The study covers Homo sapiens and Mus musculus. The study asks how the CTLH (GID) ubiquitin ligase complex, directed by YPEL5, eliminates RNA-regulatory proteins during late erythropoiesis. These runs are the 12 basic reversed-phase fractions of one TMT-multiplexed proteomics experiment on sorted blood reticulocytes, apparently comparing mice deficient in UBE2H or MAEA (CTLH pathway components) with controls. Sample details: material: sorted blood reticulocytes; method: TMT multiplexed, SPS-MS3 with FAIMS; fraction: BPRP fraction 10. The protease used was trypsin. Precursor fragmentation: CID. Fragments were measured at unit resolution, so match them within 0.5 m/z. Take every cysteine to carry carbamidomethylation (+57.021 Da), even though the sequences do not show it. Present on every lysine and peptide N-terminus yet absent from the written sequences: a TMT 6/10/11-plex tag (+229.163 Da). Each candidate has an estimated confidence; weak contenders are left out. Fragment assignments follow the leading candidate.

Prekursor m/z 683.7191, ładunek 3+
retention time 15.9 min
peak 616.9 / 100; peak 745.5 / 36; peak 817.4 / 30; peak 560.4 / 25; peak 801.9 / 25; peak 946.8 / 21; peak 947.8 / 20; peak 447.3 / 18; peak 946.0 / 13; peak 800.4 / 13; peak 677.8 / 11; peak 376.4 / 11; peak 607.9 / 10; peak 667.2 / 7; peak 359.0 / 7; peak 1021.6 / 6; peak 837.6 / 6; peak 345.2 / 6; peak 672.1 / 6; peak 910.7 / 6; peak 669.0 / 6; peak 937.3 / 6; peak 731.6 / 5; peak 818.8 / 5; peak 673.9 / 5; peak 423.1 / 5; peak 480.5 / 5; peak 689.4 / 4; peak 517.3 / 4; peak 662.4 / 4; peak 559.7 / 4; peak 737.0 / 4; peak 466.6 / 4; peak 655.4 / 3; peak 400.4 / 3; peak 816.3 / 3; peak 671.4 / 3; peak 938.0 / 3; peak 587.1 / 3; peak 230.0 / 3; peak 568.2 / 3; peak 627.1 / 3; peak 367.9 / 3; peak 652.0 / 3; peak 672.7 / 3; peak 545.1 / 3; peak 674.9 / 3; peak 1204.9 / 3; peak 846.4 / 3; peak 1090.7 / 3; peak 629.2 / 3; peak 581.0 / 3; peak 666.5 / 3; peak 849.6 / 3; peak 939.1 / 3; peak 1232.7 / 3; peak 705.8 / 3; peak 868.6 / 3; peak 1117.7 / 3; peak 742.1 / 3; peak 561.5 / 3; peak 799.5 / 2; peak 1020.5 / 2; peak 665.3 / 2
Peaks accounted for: y1 +K = 376.4 | y2 +A = 447.3 | y3 +L = 560.4 | y4 +E = 689.4 | y5 +Q = 817.4 | y7++ +TD = 517.3 | y8 +G = 1090.7 | b6 = 1117.7 | b7 +D = 1232.7 | b7++ = 616.9 | b9++ +QE = 745.5 | b10++ +L = 801.9 | b11++ +A = 837.6 | y4-H2O = 671.4 | y5-H2O = 799.5 | y5-NH3 = 800.4 | b7-H2O++ = 607.9 | parent-H2O+++ = 677.8 | y3 isotope = 561.5
Proposed peptides:
1. KEENGTDQELAK [0.99]
Mods: only the fixed ones | Formula: C79[13C]12H152N19[15N]3O30 | Monoisotopic mass: 2048.1358 Da | Share of listed intensity explained: 59% | Cleavages seen: 8 of 11 | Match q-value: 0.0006 | Protein match: NFX1-type zinc finger-containing protein 1 (Znfx1, Q8R151) | Position in protein: 844-855 | Protein's organism: Mus musculus | Neutral mass: 2048.135 Da | Order taken from the database: K1-N4